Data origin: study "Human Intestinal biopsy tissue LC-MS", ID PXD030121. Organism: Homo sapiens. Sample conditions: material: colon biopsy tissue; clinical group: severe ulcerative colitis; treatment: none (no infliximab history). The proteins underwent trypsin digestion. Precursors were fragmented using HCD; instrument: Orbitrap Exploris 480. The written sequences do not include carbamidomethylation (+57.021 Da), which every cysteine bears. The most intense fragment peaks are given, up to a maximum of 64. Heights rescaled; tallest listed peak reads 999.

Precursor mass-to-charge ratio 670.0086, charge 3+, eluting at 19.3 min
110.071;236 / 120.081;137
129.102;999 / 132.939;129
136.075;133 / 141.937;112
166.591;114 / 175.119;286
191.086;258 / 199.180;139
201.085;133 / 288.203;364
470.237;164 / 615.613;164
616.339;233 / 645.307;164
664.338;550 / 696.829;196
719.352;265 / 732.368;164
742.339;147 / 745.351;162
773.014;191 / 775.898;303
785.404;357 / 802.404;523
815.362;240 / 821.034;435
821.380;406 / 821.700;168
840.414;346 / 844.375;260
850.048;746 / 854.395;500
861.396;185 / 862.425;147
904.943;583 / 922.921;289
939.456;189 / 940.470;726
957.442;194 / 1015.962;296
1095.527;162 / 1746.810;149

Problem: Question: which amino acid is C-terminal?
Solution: That is arginine (R).

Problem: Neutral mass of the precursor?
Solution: The expression (m/z − 1.00728) × 3 evaluates to 2007.004 Da.

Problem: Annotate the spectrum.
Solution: 175.119 (y1), 288.203 (y2), 616.339 (y5), 802.404 (y7), 939.456 (y8), 470.237 (y8^2), 719.352 (y12^2), 775.898 (y13^2), 840.414 (y14^2), 904.943 (y15^2), 940.470 (y16^2), 696.829 (b12^2), 664.338 (prec-NH3^3), 110.071 (imm H)

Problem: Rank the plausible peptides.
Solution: KAEELIQQEHADQAEIR
Estimated confidence: 0.99
Also possible: n/a

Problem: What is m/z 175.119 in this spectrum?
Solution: m/z 175.119 is due to y1, that is, the last residue (R), charge 1+.

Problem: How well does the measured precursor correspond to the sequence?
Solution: The calculated m/z is 670.0080, so the error is +0.9 ppm.